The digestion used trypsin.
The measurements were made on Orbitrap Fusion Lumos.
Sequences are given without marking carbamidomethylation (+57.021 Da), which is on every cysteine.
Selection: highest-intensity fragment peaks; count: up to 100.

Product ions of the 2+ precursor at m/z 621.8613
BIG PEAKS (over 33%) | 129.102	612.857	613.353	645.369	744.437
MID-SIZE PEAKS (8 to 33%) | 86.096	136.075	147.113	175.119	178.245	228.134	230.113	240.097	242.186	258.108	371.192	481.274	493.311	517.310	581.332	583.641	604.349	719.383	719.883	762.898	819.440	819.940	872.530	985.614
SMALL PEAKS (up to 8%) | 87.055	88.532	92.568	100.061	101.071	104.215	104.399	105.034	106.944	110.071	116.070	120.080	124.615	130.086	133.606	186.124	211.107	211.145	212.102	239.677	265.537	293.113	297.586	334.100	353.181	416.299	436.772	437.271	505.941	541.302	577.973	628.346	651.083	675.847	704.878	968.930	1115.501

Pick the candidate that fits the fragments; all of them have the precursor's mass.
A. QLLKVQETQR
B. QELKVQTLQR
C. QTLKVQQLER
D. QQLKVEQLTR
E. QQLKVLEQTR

Option B: QELKVQTLQR. The b and y ion matches total 1 for A, 10 for B, 2 for C, 2 for D and 1 for E.

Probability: 0.99
Labelled peaks:
m/z 175.119: y1+
m/z 517.310: y4+
m/z 645.369: y5+
m/z 744.437: y6+
m/z 872.530: y7+
m/z 436.772: y7++
m/z 985.614: y8+
m/z 493.311: y8++
m/z 258.108: b2+
m/z 371.192: b3+
m/z 628.346: y5-NH3+
m/z 240.097: b2-H2O+
m/z 353.181: b3-H2O+
m/z 481.274: b4-H2O+
m/z 581.332: b5-NH3+
m/z 101.071: a1+
m/z 230.113: a2+
m/z 612.857: p-H2O++
m/z 613.353: p-NH3++
m/z 228.134: internal-VQ
m/z 242.186: internal-LK
m/z 86.096: Imm-L/I